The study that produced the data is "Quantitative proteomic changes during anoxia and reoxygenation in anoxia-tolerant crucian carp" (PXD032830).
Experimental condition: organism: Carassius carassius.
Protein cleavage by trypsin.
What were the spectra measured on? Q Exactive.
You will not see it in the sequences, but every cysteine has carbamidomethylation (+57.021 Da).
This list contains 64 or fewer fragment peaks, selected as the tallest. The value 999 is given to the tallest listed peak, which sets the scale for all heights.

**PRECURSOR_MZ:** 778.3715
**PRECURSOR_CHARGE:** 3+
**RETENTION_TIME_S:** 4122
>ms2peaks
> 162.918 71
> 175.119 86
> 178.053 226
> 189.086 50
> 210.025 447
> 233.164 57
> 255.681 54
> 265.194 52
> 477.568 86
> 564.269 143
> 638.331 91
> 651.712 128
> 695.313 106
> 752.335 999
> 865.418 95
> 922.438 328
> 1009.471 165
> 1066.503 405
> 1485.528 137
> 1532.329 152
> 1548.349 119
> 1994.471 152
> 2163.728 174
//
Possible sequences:
* STGALHAPDAFGAAGSGLGMSQSSR (prob. 0.90)
Explained intensity: 46% | Bonds covered: 8 of 24
Annotation:
- 175.119: y1
- 189.086: b2
- 564.269: y5
- 695.313: y6
- 752.335: y7
- 865.418: y8
- 922.438: y9
- 1009.471: y10